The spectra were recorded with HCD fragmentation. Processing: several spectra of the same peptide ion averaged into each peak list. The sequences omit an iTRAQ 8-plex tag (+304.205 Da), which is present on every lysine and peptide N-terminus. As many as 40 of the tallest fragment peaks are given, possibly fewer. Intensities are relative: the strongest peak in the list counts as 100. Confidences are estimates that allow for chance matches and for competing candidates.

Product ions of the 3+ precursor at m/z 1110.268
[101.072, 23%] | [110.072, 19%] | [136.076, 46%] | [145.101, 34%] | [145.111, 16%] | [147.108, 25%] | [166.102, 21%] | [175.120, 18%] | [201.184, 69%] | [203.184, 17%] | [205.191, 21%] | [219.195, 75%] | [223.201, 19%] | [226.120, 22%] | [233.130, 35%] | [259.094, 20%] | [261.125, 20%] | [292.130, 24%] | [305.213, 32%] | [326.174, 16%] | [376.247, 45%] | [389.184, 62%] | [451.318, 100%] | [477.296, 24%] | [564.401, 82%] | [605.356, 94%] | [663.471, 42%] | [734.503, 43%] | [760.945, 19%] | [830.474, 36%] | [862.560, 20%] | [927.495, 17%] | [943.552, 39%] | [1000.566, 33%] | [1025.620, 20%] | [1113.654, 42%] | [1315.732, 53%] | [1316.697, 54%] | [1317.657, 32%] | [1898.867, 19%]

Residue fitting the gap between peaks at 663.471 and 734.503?
The spacing comes out at 71.032. That corresponds to alanine (A), residue mass 71.037.

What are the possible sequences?
ATQPQLGISDPYQLTEEQYQAVLK (0.99)

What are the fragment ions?
- 451.32: y1+
- 564.40: y2+
- 663.47: y3+
- 734.50: y4+
- 862.56: y5+
- 1025.62: y6+
- 376.25: b1+
- 477.30: b2+
- 605.36: b3+
- 830.47: b5+
- 943.55: b6+
- 1000.57: b7+
- 1113.65: b8+
- 1315.73: b10+
- 226.12: QP internal
- 233.13: PY-CO internal
- 259.09: EE internal
- 261.13: PY internal
- 292.13: YQ internal
- 389.18: PYQ internal
- 101.07: immonium Q
- 136.08: immonium Y
- 305.21: tag ion

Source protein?
Bifunctional polyhydroxybutyrate synthase / ABC transporter periplasmic binding protein (ydcS, P76108), residues 200 to 223.

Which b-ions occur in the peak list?
b1, b2, b3, b5, b6, b7, b8 and b10.